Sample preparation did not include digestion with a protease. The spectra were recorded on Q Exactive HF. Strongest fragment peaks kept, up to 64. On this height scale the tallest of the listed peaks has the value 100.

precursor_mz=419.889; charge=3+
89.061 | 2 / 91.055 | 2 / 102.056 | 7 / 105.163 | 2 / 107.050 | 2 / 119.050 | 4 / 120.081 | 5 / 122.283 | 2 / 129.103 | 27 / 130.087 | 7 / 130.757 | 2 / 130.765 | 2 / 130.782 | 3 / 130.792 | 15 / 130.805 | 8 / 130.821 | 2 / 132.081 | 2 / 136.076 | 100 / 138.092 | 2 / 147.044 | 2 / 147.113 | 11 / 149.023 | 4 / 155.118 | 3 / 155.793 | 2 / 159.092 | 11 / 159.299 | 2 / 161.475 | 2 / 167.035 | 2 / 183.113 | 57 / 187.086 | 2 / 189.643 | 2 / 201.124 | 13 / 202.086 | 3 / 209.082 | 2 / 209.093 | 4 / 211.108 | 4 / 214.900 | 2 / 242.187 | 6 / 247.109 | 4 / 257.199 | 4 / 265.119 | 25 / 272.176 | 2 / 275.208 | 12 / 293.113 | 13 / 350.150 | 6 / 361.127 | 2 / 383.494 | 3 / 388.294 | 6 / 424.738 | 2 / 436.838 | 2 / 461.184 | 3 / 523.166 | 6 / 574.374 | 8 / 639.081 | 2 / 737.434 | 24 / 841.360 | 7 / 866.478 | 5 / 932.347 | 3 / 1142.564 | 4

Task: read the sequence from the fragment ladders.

The precursor is at m/z 419.889, its charge is 3+, and its neutral mass is 1256.645 Da.

y series, C-terminal residue first, counted from water plus a proton (19.018):
y1 147.113: +128.095 = K
y2 275.208: +128.095 = K
y3 388.294: +113.086 = L/I
y4 574.374: +186.080 = W
y5 737.434: +163.060 = Y
y6 866.478: +129.044 = E
Whole peptide (MH+) minus the last y ion: 391.17 = a gap that this step does not resolve

So far the sequence reads (391.17 Da)EYWLKK, with masses in place of the unread parts. L is written for L/I.

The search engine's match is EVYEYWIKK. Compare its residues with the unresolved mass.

391.17 Da is EVY, whose residues add up to 391.174.
Peptide mass: 1256.644 Da (calculated).

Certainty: near certain, 99%
Peak annotations: 147.11 (y1); 275.21 (y2); 388.29 (y3); 574.37 (y4); 737.43 (y5); 866.48 (y6); 129.10 (y1-H2O); 130.09 (y1-NH3); 257.20 (y2-H2O); 424.74 (y6-H2O++); 211.11 (b2-H2O); 102.06 (a1); 201.12 (a2); 242.19 (int IK); 265.12 (int YE-CO); 293.11 (int YE); 350.15 (int YW); 136.08 (immonium Y); 159.09 (immonium W)